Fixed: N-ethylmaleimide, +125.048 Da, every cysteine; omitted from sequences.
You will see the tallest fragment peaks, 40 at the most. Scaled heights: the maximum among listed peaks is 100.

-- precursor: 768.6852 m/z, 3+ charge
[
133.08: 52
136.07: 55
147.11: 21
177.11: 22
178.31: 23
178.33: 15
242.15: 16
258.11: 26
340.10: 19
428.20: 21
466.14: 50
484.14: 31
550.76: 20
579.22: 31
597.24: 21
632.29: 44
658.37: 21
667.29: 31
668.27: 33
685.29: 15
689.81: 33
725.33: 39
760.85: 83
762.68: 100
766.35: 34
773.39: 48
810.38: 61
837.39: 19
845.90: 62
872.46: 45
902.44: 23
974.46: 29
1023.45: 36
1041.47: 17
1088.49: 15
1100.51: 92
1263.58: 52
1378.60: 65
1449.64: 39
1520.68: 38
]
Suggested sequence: QCGSLAVAADYCVDNHFLK
Posterior probability: 99%
Elemental formula: C101H150N26O32S2 | Calculated mass: 2303.0351 Da | Precursor error: -0.6 ppm | Bond coverage: 14 of 18 | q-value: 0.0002 | Measured neutral mass: 2303.034 Da
Matched peaks: 762.68: prec-H2O^3+ | 1100.51: y8 | 760.85: y12^2+ | 1378.60: y10 | 845.90: y14^2+ | 810.38: y13^2+ | 136.07: Y immonium | 1263.58: y9 | 773.39: y6 | 872.46: y7 | 632.29: y9^2+ | 725.33: y11^2+ | 1449.64: y11 | 1520.68: y12 | 1023.45: b10-H2O | 766.35: b7-H2O | 689.81: y10^2+ | 668.27: b6-NH3 | 484.14: b4-NH3 | 667.29: b6-H2O | 974.46: y17^2+ | 258.11: int AAD | 902.44: y15^2+ | 597.24: b5-NH3 | 658.37: y5 | 147.11: y1 | 550.76: y8^2+ | 340.10: b2-NH3 | 837.39: b8-H2O | 1041.47: b10 | 242.15: int AVA | 685.29: b6 | 1088.49: y18^2+

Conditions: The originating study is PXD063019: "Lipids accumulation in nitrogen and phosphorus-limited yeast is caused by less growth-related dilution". Species in the dataset: Yarrowia lipolytica and Rhodotorula toruloides. Recorded for this sample: strain: IFO0880; material: cells; method: label-free data-dependent acquisition, Orbitrap Fusion Lumos. The protease used was trypsin. Which fragmentation method? HCD.